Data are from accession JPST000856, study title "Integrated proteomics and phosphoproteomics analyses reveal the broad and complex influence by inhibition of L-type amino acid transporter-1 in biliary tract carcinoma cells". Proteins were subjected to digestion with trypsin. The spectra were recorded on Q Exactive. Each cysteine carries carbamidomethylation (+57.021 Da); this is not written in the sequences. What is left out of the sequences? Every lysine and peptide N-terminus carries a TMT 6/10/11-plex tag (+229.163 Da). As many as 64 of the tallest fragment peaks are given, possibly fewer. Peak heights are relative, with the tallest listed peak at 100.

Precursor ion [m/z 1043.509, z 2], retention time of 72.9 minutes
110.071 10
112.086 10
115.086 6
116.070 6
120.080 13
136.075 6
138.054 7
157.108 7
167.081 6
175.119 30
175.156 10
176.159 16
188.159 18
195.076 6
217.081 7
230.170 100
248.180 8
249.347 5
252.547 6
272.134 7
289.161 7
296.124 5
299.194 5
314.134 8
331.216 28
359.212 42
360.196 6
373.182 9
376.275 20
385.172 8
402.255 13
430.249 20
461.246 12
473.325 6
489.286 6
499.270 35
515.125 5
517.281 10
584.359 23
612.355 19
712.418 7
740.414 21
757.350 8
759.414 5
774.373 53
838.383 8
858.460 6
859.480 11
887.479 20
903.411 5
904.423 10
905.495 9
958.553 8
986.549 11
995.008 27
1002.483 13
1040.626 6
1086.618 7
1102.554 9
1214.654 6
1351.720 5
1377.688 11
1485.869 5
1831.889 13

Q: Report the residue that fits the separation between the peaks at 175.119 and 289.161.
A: The interval measures 114.042 and matches asparagine (N), residue mass 114.043.

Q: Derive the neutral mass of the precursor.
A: The calculation (m/z − 1.00728) × 2 returns 2085.003 Da.

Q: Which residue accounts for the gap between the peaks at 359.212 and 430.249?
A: Gap 71.037: alanine (A), residue mass 71.037.

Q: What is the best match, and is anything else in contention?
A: EAS(+79.97)LQFVVEPSEATNR [0.99]

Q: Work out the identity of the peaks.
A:
- imm(R-NH3), 112.086
- imm(F), 120.080
- y1-H2O, 157.108
- y1, 175.119
- int. SE, 217.081
- intact tag, 230.170
- y2-NH3, 272.134
- y2, 289.161
- int. EPS-H2O, 296.124
- int. EPS, 314.134
- a1, 331.216
- b1, 359.212
- y3-NH3, 373.182
- int. PSEA, 385.172
- a2, 402.255
- b2, 430.249
- y4, 461.246
- b3-H3PO4, 499.270
- b4-H3PO4, 612.355
- b5-H3PO4, 740.414
- y7-NH3, 757.350
- y7, 774.373
- b5, 838.383
- b6-H3PO4, 887.479
- y8, 903.411
- b7-H3PO4, 986.549
- y9, 1002.483
- b9-H3PO4, 1214.654